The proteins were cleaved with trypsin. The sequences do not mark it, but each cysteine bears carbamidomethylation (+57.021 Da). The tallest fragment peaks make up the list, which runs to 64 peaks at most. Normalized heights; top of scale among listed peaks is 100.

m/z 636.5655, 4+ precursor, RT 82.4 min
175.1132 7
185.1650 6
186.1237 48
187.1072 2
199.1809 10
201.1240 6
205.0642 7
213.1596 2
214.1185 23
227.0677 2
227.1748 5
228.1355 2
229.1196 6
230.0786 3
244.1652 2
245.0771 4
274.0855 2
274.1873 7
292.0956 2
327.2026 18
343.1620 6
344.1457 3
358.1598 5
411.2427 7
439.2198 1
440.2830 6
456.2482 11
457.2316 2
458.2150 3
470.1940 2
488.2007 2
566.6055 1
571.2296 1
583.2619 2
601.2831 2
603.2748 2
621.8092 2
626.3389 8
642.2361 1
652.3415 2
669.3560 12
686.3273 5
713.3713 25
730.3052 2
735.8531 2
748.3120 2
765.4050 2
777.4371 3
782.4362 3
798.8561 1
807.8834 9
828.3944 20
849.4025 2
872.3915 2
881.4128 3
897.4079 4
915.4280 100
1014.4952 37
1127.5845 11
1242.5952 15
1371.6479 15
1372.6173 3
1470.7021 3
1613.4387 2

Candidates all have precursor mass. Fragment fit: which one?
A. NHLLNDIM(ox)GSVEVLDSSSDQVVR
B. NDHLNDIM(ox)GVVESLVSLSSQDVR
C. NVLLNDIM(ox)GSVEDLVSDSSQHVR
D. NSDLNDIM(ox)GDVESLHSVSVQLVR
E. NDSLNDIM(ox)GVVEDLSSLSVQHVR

Best fit: C
Matched b and y ions per candidate: 2 for A, 2 for B, 22 for C, 2 for D and 4 for E.

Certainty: 99%
Explained peaks: {"y8": 915.4280, "a2": 186.1237, "y9": 1014.4952, "y6": 713.3713, "b2": 214.1185, "y7": 828.3944, "b3": 327.2026, "y11": 1242.5952, "y12": 1371.6479, "b6": 669.3560, "int. LLND": 456.2482, "y10": 1127.5845, "int. LL-28": 199.1809, "y15^2": 807.8834, "y5": 626.3389, "int. M(ox)G": 205.0642, "y3": 411.2427, "y2": 274.1873, "int. LND": 343.1620, "int. VL-28": 185.1650, "b4": 440.2830, "int. DI": 229.1196, "int. DI-28": 201.1240, "int. LL": 227.1748, "y12^2": 686.3273, "int. EDL": 358.1598, "int. ED": 245.0771, "y8-18": 897.4079, "y13": 1470.7021, "int. ND": 230.0786, "y8^2": 458.2150, "y16^2": 881.4128, "int. VED": 344.1457, "b7": 782.4362, "int. M(ox)GS-18": 274.0855, "y16-18^2": 872.3915, "int. VL": 213.1596, "y13^2": 735.8531, "int. LN": 228.1355, "y11^2": 621.8092, "int. VEDL": 457.2316, "b7-17": 765.4050, "b6-17": 652.3415, "int. M(ox)GS": 292.0956, "y16-64^2": 849.4025, "int. SV": 187.1072, "int. ED-18": 227.0677}